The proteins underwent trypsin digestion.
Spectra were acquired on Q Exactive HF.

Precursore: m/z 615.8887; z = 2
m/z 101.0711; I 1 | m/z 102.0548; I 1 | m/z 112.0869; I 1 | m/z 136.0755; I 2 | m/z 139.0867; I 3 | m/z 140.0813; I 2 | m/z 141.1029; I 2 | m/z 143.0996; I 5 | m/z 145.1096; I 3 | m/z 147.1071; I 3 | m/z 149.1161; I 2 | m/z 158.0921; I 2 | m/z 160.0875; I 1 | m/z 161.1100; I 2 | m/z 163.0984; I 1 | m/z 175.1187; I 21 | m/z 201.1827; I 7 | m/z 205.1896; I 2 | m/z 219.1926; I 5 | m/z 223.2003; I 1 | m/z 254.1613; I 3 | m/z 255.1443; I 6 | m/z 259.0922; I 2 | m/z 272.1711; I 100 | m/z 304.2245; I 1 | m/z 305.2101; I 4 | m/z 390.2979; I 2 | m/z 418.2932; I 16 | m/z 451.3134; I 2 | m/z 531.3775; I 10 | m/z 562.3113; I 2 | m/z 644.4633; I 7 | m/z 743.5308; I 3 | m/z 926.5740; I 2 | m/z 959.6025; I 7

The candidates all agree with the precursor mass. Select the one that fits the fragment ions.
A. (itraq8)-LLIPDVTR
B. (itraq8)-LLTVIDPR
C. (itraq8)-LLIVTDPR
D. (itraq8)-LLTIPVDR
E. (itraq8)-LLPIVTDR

Choose C, (itraq8)-LLIVTDPR.

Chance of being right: 0.99
Explained peaks: y2 272.1711 | y1 175.1187 | b1 418.2932 | b2 531.3775 | b3 644.4633 | b6 959.6025 | y2-NH3 255.1443 | tag ion 305.2101 | b4 743.5308 | y2-H2O 254.1613 | a1 390.2979 | y1-NH3 158.0921 | imm. R-NH3 112.0869